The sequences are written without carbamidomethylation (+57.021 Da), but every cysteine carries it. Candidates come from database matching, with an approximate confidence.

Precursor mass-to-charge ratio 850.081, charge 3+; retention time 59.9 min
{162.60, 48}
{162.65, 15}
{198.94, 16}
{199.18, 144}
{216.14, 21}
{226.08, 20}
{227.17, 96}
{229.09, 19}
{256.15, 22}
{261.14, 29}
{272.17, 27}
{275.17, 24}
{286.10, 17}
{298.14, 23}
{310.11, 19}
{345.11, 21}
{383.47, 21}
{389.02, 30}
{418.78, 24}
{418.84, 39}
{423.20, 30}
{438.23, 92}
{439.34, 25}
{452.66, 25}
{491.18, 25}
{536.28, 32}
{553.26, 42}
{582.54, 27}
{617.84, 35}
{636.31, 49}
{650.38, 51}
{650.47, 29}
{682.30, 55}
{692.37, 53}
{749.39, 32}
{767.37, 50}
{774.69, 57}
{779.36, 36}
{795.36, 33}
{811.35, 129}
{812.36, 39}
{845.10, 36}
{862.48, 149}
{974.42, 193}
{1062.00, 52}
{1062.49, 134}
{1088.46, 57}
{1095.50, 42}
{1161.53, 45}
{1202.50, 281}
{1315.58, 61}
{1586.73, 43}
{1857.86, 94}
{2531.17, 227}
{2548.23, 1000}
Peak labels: 199.18 is a2 | 227.17 is b2 | 275.17 is y2 | 438.23 is y3 | 553.26 is y4 | 682.30 is y5 | 692.37 is b6 | 749.39 is b7 | 774.69 is y19+++ | 811.35 is y6 | 862.48 is b8 | 974.42 is y7 | 1062.00 is y17++ | 1088.46 is y8 | 1161.53 is y19++ | 1202.50 is y9 | 1315.58 is y10 | 2548.23 is precursor
Proposed sequence: LLAQHEGIKNEINNYEEDYQK
Certainty: 0.99
Molecular formula: C111H170N30O39 | Intensity explained: 64% | Bonds covered: 14 of 20 | Stretches of unproven order: A3-Q4, H5-E6, K9-E11, Q20-K21

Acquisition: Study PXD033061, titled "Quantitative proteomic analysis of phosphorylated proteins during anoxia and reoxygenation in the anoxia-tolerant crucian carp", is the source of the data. Sample origin: Carassius carassius. Proteins were digested with trypsin. Instrument: Q Exactive.